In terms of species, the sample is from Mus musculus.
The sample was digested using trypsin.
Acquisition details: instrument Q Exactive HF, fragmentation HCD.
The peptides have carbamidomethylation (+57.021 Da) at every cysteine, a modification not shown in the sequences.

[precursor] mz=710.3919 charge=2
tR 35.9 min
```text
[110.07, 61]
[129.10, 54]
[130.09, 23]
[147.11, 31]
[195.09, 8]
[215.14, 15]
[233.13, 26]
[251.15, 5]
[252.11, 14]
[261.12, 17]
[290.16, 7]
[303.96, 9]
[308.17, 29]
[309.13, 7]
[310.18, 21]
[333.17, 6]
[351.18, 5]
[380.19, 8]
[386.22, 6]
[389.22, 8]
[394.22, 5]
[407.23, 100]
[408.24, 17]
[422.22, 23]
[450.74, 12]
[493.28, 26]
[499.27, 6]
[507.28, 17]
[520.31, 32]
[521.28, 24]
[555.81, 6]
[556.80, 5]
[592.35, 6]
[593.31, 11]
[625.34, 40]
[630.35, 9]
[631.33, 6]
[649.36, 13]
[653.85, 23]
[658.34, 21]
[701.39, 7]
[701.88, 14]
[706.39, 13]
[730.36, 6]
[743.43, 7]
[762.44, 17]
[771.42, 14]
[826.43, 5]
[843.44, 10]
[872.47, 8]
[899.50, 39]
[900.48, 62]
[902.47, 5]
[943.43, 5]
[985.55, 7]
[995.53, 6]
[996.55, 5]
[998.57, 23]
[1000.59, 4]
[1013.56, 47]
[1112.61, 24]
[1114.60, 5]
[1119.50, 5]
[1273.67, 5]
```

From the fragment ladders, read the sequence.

Precursor m/z 710.3919, charge 2+, neutral mass 1418.769 Da.

y-ion series, C-terminus onward, starting at 19.018 (water plus a proton):
y1 147.11: +128.09 = K
y2 310.18: +163.07 = Y
y3 407.23: +97.05 = P
y4 520.31: +113.08 = L/I
y5 649.36: +129.05 = E
y6 762.44: +113.08 = L/I
y7 899.50: +137.06 = H
y8 998.57: +99.07 = V
y9 1112.61: +114.04 = N
Remainder from the last y ion to MH+: 307.17 = unidentified residues

Take a proton (1.007) as the start and read the b series from the N-terminus:
b(n) 308.17: +307.16 = unidentified residues
b(n) 422.22: +114.05 = N
b(n) 521.28: +99.06 = V
b(n) 658.34: +137.06 = H
b(n) 771.42: +113.08 = L/I
b(n) 900.48: +129.06 = E
b(n) 1013.56: +113.08 = L/I
b(n) 1273.67: +260.11 = a gap that may be L/I + M(+15.99), or P + Y (this step gives no order)
Final b -> MH+ less water: 128.10 = K

Sequence with mass gaps: [307.16 Da]NVHLELPYK. L stands for leucine or isoleucine, which have the same mass.

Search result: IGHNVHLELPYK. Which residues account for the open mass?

307.16 Da is IGH, whose residues add up to 307.164.
The peptide's calculated mass is 1418.767 Da.

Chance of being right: 0.99
Annotation: y3 407.23, b8 900.48, imm. H 110.07, y1-H2O 129.10, b9 1013.56, y10++ 625.34, y7 899.50, y4 520.31, y1 147.11, b3 308.17, int. PY-CO 233.13, int. HLEL 493.28, b5 521.28, y9 1112.61, y8 998.57, b4 422.22, y11++ 653.85, y1-NH3 130.09, b6 658.34, y2 310.18, int. PY 261.12, b9++ 507.28, y6 762.44, b7 771.42, prec-NH3++ 701.88, int. HN 252.11, y5 649.36, b8++ 450.74, a6 630.35, y3-H2O 389.22, int. HLE 380.19, int. GH 195.09, b3-H2O 290.16, prec-H2O++ 701.39, a7 743.43, int. GHN 309.13, b9-H2O 995.53, b10++ 555.81, b7++ 386.22, b11 1273.67, y9++ 556.80, int. HL 251.15, a4 394.22, int. HNV 351.18